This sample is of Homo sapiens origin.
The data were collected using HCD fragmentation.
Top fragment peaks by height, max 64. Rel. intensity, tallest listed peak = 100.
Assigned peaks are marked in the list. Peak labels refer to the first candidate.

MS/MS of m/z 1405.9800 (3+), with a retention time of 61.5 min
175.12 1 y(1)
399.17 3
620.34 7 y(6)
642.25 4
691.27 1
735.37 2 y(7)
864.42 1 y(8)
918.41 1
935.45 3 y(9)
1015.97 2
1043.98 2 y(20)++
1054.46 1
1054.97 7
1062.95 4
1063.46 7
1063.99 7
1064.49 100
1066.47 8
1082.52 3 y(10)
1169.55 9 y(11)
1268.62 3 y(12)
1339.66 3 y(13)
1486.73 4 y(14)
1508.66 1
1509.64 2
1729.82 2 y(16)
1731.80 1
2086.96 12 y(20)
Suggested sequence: AEDDPLQAKAYEADAQEQRGANDQDFAVSFAEDASSSLR (90%)
Intensity explained: 26%; Bonds covered: 12 of 38; Order not fixed by the main ion series: A1-R19, G20-D23, Q24-D25, A34-L38